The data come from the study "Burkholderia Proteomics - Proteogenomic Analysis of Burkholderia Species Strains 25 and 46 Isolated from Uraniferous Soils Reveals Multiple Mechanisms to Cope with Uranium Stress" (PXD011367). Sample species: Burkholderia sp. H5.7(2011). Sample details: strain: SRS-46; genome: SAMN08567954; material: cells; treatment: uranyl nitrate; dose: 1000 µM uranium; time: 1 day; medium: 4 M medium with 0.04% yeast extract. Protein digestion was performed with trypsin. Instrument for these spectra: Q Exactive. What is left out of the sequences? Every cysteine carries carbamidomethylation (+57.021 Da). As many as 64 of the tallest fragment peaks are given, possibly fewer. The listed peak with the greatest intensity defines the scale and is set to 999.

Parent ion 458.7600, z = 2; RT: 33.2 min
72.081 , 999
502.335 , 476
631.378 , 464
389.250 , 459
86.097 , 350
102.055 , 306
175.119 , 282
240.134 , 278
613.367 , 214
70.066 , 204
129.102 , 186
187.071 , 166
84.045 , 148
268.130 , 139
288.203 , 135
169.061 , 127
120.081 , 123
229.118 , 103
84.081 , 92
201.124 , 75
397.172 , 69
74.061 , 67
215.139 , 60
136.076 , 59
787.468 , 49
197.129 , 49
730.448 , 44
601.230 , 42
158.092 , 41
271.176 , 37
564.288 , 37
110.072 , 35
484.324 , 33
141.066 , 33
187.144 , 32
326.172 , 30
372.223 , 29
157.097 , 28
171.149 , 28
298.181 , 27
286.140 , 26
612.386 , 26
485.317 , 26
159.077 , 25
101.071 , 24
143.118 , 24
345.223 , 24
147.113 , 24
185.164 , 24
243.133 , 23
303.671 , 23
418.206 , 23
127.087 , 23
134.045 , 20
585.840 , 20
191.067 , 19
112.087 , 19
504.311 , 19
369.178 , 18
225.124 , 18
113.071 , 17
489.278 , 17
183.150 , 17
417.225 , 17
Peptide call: EGVELTLR, secure, 99%
Modified residues: none
Explained intensity: 79%
Order not fixed by the main ion series: none
Explained peaks: y1 +R 175.119 | y2 +L 288.203 | y3 +T 389.250 | y4 +L 502.335 | y5 +E 631.378 | y6 +V 730.448 | y7 +G 787.468 | b2 +EG 187.071 | b3 +V 286.140 | y1-NH3 158.092 | y2-NH3 271.176 | y3-NH3 372.223 | y4-H2O 484.324 | y5-H2O 613.367 | b2-H2O 169.061 | b3-H2O 268.130 | b4-H2O 397.172 | a1 102.055 | a2 159.077 | internal GV-CO 129.102 | internal GV 157.097 | internal LT-CO 187.144 | internal LT-H2O 197.129 | internal VE-CO 201.124 | internal LT 215.139 | internal EL-H2O 225.124 | internal VE 229.118 | internal EL 243.133 | immonium V 72.081 | immonium T 74.061 | immonium E-H2O 84.045 | immonium L/I 86.097 | immonium R-NH3 112.087